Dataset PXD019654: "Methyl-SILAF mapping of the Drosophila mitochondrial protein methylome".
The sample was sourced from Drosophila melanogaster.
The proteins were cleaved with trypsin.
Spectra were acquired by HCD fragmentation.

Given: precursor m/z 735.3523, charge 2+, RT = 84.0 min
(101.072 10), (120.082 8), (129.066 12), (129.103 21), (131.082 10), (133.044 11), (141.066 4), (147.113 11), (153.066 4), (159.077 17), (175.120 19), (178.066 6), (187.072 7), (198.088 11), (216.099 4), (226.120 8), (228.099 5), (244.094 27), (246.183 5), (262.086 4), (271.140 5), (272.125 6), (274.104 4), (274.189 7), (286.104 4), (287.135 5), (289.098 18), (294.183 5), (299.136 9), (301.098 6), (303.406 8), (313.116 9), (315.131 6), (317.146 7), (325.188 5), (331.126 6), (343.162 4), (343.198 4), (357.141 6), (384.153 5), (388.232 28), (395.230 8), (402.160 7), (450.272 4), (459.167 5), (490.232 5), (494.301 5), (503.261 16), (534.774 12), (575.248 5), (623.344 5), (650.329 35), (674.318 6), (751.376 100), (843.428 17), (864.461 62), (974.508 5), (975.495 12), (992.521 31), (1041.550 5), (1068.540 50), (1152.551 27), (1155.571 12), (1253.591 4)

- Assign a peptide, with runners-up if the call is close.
  GADASPQGYEVTFK
Probability correct: 0.99
Other possibilities: none found

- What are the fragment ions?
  {"101.072": "a2", "120.082": "Imm-F", "129.066": "b2", "129.103": "y1-H2O", "147.113": "y1", "216.099": "a3", "244.094": "b3", "274.104": "internal DAS", "287.135": "a4", "294.183": "y2", "315.131": "b4", "384.153": "b5-H2O", "395.230": "y3", "402.160": "b5", "494.301": "y4", "534.774": "y9++", "575.248": "internal PQGYE", "623.344": "y5", "674.318": "internal PQGYEV", "843.428": "y7", "1068.540": "y9", "1155.571": "y10"}
Another precursor seems to contribute: ASGTC(+57.02)QLTFDNVR/2 at m/z 734.85, with b2 159.077, y1 175.120, y2 274.189, b4 317.146, y3 388.232, y4 503.261, y5 650.329, y6 751.376, y7 864.461, y8 992.521, y9 1152.551, y10 1253.591